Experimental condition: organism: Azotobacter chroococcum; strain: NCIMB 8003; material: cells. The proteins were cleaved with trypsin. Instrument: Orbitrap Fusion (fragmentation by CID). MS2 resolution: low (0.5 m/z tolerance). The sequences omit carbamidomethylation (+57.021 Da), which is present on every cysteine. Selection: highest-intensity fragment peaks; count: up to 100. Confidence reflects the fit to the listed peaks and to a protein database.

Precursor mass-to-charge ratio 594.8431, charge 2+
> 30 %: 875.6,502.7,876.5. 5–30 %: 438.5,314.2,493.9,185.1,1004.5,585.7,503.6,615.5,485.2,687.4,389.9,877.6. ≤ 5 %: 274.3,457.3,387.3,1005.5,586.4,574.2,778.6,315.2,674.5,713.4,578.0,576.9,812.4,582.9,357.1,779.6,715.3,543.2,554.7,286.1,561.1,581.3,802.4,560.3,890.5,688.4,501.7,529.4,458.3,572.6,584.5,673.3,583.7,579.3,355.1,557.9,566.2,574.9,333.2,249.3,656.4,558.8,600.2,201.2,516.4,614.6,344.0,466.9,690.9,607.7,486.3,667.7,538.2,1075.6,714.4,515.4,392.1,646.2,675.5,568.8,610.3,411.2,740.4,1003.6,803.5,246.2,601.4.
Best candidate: LAEPYIDIVR
P(correct): 0.99
Other contenders: nothing close
Chemical formula: C55H89N13O16; Calculated mass: 1187.6550 Da; Bond coverage: 7 of 9; Measured neutral mass: 1187.672 Da; Order taken from the database: L1-A2, V9-R10
Ions assigned: 274.3 is y2, 387.3 is y3, 615.5 is y5, 778.6 is y6, 389.9 is y6^2, 875.6 is y7, 438.5 is y7^2, 1004.5 is y8, 502.7 is y8^2, 185.1 is b2, 314.2 is b3, 574.2 is b5, 687.4 is b6, 493.9 is y8-18^2, 286.1 is a3, 585.7 is parent-18^2, 688.4 is b6 isotope, 876.5 is y7 isotope, 1005.5 is y8 isotope